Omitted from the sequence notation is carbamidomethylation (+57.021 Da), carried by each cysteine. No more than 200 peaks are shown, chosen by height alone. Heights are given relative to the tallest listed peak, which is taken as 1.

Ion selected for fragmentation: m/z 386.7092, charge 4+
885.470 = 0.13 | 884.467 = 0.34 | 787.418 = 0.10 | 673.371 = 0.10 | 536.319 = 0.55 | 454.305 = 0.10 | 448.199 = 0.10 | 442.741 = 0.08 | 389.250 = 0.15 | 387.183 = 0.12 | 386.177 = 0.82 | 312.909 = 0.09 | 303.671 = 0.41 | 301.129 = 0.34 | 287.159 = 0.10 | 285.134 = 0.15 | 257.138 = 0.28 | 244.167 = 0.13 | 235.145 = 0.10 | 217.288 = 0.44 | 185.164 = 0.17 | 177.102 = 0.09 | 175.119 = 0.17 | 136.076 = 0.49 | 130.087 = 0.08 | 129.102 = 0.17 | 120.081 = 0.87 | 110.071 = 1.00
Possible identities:
* LVYHFPNHFTLR: 99%
Molecular formula: C75H106N20O16
Calculated monoisotopic mass: 1542.8096 Da
Error: -1.2 ppm
Intensity explained: 65%
Cleavages seen: 6 of 11
Protein: Cell division protein DivIB (divIB, A0AAX1K0R0)
Position in protein: 182-193
Organism: Streptococcus mutans
Residues whose order the peaks leave open: L1-F5, T10-L11
Fragment annotation:
- 110.071: Imm-H
- 120.081: Imm-F
- 136.076: Imm-Y
- 175.119: y1
- 185.164: a2
- 257.138: int HF-CO
- 285.134: int HF
- 301.129: int YH
- 389.250: y3
- 442.741: y7(2+)
- 448.199: int YHF
- 536.319: y4
- 673.371: y5
- 787.418: y6
- 884.467: y7
- 885.470: y7 M+1

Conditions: Species: Streptococcus mutans serotype C. Recorded for this sample: material: cytoplasmic membrane; medium: Terleckyj defined medium; genotype: wild type. Enzymatic digestion was performed using trypsin. The measurements were made on Q Exactive HF.